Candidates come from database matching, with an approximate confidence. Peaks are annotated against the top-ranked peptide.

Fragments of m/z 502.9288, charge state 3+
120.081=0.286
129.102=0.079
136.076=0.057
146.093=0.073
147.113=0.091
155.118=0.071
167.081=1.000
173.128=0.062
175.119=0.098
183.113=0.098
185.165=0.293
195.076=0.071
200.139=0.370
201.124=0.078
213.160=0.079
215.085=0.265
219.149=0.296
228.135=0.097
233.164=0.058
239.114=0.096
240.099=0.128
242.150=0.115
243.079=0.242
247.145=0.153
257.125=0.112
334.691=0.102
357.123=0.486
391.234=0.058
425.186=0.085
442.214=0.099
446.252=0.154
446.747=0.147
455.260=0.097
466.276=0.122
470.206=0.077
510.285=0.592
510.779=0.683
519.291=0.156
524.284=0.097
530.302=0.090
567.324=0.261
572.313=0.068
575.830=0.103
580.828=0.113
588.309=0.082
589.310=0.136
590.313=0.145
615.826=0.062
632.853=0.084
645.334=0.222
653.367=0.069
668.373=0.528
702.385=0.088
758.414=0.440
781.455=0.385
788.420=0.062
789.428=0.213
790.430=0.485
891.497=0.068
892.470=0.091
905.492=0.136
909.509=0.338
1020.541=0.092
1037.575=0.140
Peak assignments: 147.11 y(1) +K; 466.28 y(3) +YR; 567.32 y(4) +T; 668.37 y(5) +T; 334.69 y(5)++; 781.46 y(6) +L; 391.23 y(6)++; 909.51 y(7) +Q; 455.26 y(7)++; 1037.58 y(8) +Q; 519.29 y(8)++; 575.83 y(9)++ +I; 632.85 y(10)++ +N; 243.08 b(2) +(-18.01)-EM; 357.12 b(3) +N; 470.21 b(4) +I; 129.10 y(1)-H2O; 891.50 y(7)-H2O; 446.25 y(7)-H2O++; 446.75 y(7)-NH3++; 1020.54 y(8)-NH3; 510.29 y(8)-H2O++; 510.78 y(8)-NH3++; 215.09 a(2); 442.21 a(4); 200.14 int NI-CO; 228.14 int NI; 242.15 int IQ; 257.13 int QQ; 136.08 immonium Y
Peptide matches:
- (-18.01)-EMNIQQLTTYRK | more likely than not
Measured neutral mass: 1505.765 Da

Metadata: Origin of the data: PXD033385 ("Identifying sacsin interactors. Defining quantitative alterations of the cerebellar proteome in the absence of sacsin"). Species listed for the study: Homo sapiens and Mus musculus. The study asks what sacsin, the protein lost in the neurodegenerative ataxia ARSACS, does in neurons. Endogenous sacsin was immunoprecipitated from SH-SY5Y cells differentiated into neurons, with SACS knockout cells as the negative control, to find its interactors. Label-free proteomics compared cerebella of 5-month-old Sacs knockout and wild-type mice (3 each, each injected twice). Experimental condition: strain: C57BL/6; material: cerebellum; genotype: wild type; extract: whole tissue lysate (8 M urea); method: Orbitrap Exploris 480. Peptides were produced with trypsin as the protease. Fragmentation: HCD.